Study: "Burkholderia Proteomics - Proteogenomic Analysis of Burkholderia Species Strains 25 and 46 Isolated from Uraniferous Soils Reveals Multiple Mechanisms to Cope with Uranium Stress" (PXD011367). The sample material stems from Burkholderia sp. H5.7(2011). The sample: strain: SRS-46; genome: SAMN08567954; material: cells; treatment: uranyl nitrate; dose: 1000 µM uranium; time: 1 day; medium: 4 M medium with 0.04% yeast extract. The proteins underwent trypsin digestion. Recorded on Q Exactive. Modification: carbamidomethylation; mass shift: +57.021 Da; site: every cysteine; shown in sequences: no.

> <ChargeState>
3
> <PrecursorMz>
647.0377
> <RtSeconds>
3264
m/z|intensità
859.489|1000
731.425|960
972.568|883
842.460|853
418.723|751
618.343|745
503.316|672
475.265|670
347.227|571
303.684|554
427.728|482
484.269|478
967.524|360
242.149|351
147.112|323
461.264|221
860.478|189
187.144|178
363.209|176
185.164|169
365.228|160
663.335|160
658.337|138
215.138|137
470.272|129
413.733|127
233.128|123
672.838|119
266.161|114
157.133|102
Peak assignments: none made
Ranking: no reliable match
Neutral mass: 1938.091 Da